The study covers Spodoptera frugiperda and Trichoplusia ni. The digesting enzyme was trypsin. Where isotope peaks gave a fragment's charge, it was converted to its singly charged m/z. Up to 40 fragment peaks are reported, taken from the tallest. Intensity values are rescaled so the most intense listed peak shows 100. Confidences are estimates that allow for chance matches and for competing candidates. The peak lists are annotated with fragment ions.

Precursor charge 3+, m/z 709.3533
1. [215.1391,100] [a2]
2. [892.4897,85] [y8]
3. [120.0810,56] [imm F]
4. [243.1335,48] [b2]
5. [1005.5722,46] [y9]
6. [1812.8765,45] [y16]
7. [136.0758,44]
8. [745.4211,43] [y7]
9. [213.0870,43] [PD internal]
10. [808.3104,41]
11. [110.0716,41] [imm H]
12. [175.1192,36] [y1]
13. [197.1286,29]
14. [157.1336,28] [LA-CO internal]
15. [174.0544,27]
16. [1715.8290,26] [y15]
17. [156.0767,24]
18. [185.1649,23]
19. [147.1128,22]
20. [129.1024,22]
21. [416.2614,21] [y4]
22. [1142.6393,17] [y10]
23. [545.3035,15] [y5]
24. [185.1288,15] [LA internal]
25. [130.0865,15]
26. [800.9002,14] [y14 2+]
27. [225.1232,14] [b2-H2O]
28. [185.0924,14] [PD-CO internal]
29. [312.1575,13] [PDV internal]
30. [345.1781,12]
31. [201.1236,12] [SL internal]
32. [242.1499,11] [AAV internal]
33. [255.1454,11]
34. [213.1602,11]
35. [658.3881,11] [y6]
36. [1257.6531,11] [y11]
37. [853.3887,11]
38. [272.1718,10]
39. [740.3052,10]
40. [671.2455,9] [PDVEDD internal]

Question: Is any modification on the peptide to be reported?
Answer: The answer is no.

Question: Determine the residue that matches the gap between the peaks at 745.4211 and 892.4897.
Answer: Measured gap 147.0686 versus residue mass 147.0684: a match to phenylalanine (F).

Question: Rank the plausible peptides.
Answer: ELAPDVEDDHLFSLEAAVR (confidence 0.99)

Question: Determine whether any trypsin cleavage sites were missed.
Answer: Missed sites: 0.

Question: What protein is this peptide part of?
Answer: glutathione-specific gamma-glutamylcyclotransferase (LOC118277856, A0A2H1WMW0, Spodoptera frugiperda), residues 156 to 174.

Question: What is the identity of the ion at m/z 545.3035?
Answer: Ion y5 is the peak at m/z 545.3035: the last 5 residues (EAAVR), charge 1+.

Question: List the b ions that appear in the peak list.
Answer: b2.